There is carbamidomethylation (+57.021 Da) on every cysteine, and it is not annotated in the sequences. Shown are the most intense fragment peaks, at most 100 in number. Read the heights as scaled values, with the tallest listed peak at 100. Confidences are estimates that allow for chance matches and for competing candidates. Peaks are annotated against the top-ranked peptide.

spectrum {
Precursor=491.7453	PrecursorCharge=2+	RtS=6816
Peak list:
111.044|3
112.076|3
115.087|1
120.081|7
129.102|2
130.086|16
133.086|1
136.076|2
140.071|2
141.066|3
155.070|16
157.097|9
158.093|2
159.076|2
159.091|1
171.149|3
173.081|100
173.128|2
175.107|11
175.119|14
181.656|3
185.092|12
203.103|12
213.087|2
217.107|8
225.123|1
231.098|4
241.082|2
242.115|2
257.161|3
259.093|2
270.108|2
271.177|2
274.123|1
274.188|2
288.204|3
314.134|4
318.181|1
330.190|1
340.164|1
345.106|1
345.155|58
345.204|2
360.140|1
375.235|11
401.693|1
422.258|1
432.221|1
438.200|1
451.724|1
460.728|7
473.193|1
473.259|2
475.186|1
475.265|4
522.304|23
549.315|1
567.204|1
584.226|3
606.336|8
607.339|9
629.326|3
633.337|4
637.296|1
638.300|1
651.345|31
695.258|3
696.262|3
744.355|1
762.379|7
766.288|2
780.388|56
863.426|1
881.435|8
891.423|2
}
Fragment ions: 175.12 (y1+); 288.20 (y2+); 375.24 (y3+); 522.30 (y4+); 651.35 (y5+); 780.39 (y6+); 881.44 (y7+); 203.10 (b2+); 158.09 (y1-NH3+); 271.18 (y2-NH3+); 633.34 (y5-H2O+); 762.38 (y6-H2O+); 863.43 (y7-H2O+); 432.22 (y7-H2O++); 185.09 (b2-H2O+); 314.13 (b3-H2O+); 175.11 (a2+); 360.14 (internal TEE); 120.08 (imm. F)
ID: TTEEFSIR, probability 0.99
Modifications: none; Molecular formula: C42H67N11O16; Monoisotopic mass: 981.4767 Da; Mass error: -0.7 ppm; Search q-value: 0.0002; Neutral mass: 981.476 Da; Residues the ladder does not order: none

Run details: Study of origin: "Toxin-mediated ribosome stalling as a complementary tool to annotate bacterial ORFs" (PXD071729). Organism(s): Mycobacterium tuberculosis H37Rv. Proteolytic enzyme: trypsin. Mass spectrometer used: Orbitrap Eclipse.